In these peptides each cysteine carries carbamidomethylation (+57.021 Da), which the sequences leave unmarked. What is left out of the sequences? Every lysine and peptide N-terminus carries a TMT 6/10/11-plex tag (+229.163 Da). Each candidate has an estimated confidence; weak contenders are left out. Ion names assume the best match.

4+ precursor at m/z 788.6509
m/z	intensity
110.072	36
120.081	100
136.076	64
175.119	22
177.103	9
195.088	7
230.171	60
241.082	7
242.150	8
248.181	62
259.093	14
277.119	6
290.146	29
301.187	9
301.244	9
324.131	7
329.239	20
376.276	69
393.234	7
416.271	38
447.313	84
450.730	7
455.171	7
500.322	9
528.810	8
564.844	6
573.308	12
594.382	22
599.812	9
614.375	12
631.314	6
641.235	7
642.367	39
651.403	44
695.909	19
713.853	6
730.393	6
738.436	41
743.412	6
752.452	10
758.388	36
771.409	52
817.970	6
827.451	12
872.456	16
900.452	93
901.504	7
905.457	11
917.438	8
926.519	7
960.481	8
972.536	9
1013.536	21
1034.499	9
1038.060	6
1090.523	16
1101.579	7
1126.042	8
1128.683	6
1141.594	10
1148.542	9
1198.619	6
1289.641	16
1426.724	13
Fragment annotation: y1 +K 376.276 | y2 +A 447.313 | y3 +F 594.382 | y4 +G 651.403 | y5 +S 738.436 | y6 +Y 901.504 | y7 +A 972.536 | y8 +E 1101.579 | y10 +GM 1289.641 | y11 2+ +H 713.853 | b1 +V 329.239 | b2 +S 416.271 | b4 +PE 642.367 | b5 +E 771.409 | b6 +E 900.452 | b7 +L 1013.536 | b8 +Q 1141.594 | b9 +G 1198.619 | b11 +LD 1426.724 | b16 2+ 960.481 | b18 2+ +ME 1090.523 | b19 2+ +A 1126.042 | a1 301.244 | a4 614.375 | a5 743.412 | a6 872.456 | internal-HG 195.088 | internal-EE-H2O 241.082 | internal-LQ 242.150 | internal-EE 259.093 | internal-GEH 324.131 | internal-EHGM 455.171 | Imm-H 110.072 | Imm-F 120.081 | Imm-Y 136.076 | cleaved tag 230.171
Peptide candidates:
1) VSPEEELQGLDIGEHGMEAYSGFAK, 0.99
Formula: C133[13C]8H217N31[15N]2O46S; Precursor error: +5.1 ppm; Intensity explained: 74%; Cleavages seen: 20 of 24; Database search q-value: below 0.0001; Order taken from the database: P3-E4, L10-D11, I12-E14

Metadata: The sample analysed here came from Synechococcus elongatus PCC 7942 = FACHB-805. Experimental condition: strain: PCC 7942; method: TMT labelling, nanoLC-MS/MS Q Exactive HF-X, HCD DDA; mixed conditions: uninduced, 2 h induced, 4 h induced degron system (3 replicates each). The protease here was trypsin.